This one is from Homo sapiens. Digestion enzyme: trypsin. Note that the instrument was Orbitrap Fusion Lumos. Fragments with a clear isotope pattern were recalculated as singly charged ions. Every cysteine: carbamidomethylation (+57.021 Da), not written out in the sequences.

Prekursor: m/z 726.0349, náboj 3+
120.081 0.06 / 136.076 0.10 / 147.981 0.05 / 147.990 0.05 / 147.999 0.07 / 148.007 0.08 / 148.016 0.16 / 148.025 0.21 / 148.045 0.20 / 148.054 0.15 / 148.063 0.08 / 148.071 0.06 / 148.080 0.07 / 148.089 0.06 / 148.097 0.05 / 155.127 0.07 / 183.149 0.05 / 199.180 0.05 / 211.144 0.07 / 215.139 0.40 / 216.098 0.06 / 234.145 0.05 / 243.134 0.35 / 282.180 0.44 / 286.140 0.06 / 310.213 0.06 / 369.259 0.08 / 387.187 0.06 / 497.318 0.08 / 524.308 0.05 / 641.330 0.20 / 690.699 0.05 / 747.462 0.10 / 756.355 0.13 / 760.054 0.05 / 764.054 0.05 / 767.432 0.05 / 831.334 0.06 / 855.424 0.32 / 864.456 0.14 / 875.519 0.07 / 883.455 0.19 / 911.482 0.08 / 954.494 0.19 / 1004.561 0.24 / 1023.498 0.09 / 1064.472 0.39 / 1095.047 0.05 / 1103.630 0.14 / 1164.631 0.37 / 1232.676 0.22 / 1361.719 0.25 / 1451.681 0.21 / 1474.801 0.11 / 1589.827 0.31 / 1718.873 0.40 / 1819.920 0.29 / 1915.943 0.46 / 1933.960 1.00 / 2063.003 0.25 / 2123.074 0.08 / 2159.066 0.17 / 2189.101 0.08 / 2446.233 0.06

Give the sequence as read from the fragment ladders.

From precursor m/z 726.0349 and charge 3+, the neutral mass comes to 2175.083 Da.

y series, read from the C-terminus, starting from water plus a proton (19.018):
y1 155.127: +136.109 = K(+8.01)
y3 369.259: +214.132 = possibly L/I + T
y4 497.318: +128.059 = Q
y6 747.462: +250.144 = possibly H + L/I
y7 875.519: +128.057 = Q
y8 1004.561: +129.042 = E
y9 1103.630: +99.069 = V
y10 1232.676: +129.046 = E
y11 1361.719: +129.043 = E
y12 1474.801: +113.082 = L/I
y13 1589.827: +115.026 = D
y14 1718.873: +129.046 = E
y15 1819.920: +101.047 = T
y16 1933.960: +114.040 = N
y17 2063.003: +129.043 = E
Gap from the last y ion to MH+: 113.09 = L/I

These singly charged ions give only part of the sequence: LENTEDLEEVEQ[250.144]Q[214.132]K[Label:13C(6)15N(2)]. Mass does not tell L from I, so L stands for either.

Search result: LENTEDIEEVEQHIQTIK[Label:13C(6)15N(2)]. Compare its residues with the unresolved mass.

HI accounts for the 250.144 gap (calc. 250.143).
TI accounts for the 214.132 gap (calc. 214.132).
Calculated mass 2175.079 Da; observed 2175.083 Da.

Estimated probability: 0.99
Interpreted peaks:
155.127: y1
215.139: a2
216.098: internal NT
243.134: b2
369.259: y3
497.318: y4
747.462: y6
875.519: y7
1004.561: y8
1023.498: y17-NH3^2
1103.630: y9
1232.676: y10
1361.719: y11
1474.801: y12
1589.827: y13
1718.873: y14
1819.920: y15
1915.943: y16-H2O
1933.960: y16
2063.003: y17